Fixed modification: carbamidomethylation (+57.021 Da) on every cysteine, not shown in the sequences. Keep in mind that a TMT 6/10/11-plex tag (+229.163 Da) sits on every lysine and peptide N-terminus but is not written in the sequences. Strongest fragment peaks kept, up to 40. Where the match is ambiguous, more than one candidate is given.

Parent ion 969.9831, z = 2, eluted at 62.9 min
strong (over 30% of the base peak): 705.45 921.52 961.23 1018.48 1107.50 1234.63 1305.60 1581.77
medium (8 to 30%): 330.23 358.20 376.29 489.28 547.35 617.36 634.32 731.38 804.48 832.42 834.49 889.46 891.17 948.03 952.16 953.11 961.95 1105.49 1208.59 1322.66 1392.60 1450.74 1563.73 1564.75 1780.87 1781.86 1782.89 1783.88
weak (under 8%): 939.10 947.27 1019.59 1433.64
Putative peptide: QMQNTGESEASGNK (99%)
Molecular formula: C72[13C]8H133N21[15N]2O30S
Matched intensity: 82%
Bonds covered: 12 of 13
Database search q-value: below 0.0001
Protein: Interferon-induced protein with tetratricopeptide repeats 3 (IFIT3, O14879)
Measured neutral mass: 1937.952 Da
Peak labels: 330.23 -> a1; 358.20 -> b1; 376.29 -> y1; 489.28 -> b2; 547.35 -> y3; 617.36 -> b3; 634.32 -> y4; 705.45 -> y5; 731.38 -> b4; 804.48 -> a5; 832.42 -> b5; 834.49 -> y6; 889.46 -> b6; 921.52 -> y7; 961.23 -> precursor-H2O(2+); 961.95 -> precursor-NH3(2+); 1018.48 -> b7; 1019.59 -> b7 M+1; 1105.49 -> b8; 1107.50 -> y9; 1208.59 -> y10; 1234.63 -> b9; 1305.60 -> b10; 1322.66 -> y11; 1392.60 -> b11; 1433.64 -> y12-NH3; 1450.74 -> y12; 1563.73 -> b13; 1581.77 -> y13

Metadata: The biological material was derived from Homo sapiens. Digestion enzyme: trypsin. Acquisition: CID on Orbitrap Fusion. Fragment masses are of low resolution, good to about 0.5 m/z.